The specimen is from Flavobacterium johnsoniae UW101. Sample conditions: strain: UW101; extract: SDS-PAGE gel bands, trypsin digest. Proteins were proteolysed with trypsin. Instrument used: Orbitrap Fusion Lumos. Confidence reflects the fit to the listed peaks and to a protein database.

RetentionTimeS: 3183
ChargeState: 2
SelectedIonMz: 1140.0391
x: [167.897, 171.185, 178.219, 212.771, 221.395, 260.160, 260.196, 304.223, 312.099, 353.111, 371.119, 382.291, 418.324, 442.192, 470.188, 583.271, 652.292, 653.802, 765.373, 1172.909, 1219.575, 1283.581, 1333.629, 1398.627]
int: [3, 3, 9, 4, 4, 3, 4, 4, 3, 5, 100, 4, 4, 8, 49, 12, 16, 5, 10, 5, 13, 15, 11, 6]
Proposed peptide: [+26.0157]-DGGDVISLVNPDDYEGM[+15.9949]TVLK (prob. 35%)
Measured neutral mass: 2278.064 Da
Peaks accounted for:
260.196 → y2
1283.581 → y11
371.119 → b4
470.188 → b5
583.271 → b6
1219.575 → y11-CH4SO
1333.629 → y12-CH4SO
353.111 → b4-H2O
652.292 → b7-H2O
765.373 → b8-H2O
442.192 → a5